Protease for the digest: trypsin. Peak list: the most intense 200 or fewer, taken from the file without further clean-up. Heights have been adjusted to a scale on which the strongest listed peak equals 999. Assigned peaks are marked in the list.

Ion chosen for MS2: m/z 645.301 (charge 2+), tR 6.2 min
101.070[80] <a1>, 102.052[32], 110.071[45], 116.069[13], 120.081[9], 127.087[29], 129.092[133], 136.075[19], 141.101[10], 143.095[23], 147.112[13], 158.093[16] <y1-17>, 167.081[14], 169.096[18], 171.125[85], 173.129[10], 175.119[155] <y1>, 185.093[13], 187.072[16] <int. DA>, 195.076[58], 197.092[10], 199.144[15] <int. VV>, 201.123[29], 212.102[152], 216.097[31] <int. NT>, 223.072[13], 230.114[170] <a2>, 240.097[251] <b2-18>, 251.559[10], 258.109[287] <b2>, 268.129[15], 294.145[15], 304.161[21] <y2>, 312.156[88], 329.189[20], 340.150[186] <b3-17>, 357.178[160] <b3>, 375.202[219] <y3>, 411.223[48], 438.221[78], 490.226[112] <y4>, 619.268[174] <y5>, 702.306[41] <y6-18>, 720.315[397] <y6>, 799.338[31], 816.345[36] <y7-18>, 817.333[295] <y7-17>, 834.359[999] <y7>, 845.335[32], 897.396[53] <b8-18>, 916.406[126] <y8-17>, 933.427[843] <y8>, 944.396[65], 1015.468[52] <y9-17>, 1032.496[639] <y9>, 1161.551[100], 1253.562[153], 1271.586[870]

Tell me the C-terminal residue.
The residue is arginine (R).

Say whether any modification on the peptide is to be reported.
No modifications to list.

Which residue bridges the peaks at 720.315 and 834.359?
A residue mass of 114.043, that of asparagine (N), matches the observed gap of 114.044.

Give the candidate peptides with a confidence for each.
QEVVNTEDAER [very strong, 99%]

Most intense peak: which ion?
The identity of the m/z 834.359 peak is y7: the last 7 residues (NTEDAER), charge 1+.

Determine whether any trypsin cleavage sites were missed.
Zero missed sites.